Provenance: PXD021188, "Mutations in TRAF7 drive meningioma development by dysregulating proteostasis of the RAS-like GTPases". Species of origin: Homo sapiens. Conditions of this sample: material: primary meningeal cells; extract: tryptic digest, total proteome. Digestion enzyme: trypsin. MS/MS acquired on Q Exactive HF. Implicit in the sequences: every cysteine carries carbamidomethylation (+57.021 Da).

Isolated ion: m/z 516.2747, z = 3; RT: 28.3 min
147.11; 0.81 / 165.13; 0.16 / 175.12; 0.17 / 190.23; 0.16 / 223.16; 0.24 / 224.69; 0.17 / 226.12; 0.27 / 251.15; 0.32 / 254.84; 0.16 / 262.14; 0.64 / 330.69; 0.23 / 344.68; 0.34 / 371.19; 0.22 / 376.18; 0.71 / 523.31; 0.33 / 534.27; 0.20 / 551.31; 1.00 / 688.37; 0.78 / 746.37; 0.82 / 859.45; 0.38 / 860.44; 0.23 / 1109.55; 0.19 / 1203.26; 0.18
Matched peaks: 147.11: y1, 262.14: y2, 376.18: y3, 746.37: y6, 859.45: y7, 551.31: b4, 688.37: b5, 344.68: b5++, 534.27: b4-NH3, 523.31: a4, 223.16: internal HI-CO, 251.15: internal HI, 371.19: internal IEQ
Assignment: KREHHIEQLNDK (99%)
Modifications: none
Calculated mass: 1545.8012 Da
Matched intensity: 78%
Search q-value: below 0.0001
From protein: Centromere protein F (CENPF, P49454)
Protein positions: 576-587
Organism: Homo sapiens
Residues the ladder does not order: K1-H4, E7-L9